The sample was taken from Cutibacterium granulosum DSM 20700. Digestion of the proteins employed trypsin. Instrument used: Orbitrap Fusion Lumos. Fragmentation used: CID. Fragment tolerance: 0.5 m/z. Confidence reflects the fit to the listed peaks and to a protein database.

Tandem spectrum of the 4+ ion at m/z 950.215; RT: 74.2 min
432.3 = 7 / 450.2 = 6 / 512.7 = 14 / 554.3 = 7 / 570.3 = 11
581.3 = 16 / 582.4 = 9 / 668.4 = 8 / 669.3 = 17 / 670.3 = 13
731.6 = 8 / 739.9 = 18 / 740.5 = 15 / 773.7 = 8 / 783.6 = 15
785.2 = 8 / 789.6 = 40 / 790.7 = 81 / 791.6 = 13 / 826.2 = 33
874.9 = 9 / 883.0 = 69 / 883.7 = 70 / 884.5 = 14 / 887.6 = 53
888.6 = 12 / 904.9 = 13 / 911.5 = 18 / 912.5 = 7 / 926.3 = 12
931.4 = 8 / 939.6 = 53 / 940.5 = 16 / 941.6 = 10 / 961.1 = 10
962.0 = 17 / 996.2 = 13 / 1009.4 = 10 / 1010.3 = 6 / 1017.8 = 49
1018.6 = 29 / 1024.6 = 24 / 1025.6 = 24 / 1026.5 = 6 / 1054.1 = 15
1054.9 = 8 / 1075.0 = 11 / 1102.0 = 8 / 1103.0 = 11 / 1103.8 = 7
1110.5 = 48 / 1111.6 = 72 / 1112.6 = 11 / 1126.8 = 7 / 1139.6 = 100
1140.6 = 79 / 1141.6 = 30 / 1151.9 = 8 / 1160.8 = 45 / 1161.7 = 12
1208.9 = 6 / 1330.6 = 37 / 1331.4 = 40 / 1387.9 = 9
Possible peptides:
  HLQAMSDQLDPELVDDLLNAPQLTEHDLVDQER: firm
PTMs: none
Molecular formula: C161H257N45O59S
Calculated monoisotopic mass: 3796.8214 Da
Bonds covered: 14 of 32
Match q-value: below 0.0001
Neutral mass: 3796.831 Da
Order not shown by the fragments: H1-A4, D7-Q8, P11-L13, P21-T24, E25-R33
Ions assigned: 450.2 = b4, 570.3 = b10(2+), 581.3 = b5, 668.4 = b6, 739.9 = b13(2+), 789.6 = b14(2+), 790.7 = y13(2+), 826.2 = y14(2+), 883.0 = y15(2+), 887.6 = y23(3+), 911.5 = b8, 912.5 = b8 13C, 939.6 = y16(2+), 961.1 = b17(2+), 996.2 = y17(2+), 1017.8 = b18(2+), 1024.6 = b9, 1075.0 = b19(2+), 1110.5 = b20(2+), 1139.6 = b10, 1140.6 = y9, 1141.6 = y9 13C, 1160.8 = y20(2+), 1330.6 = y23(2+), 1387.9 = y24(2+)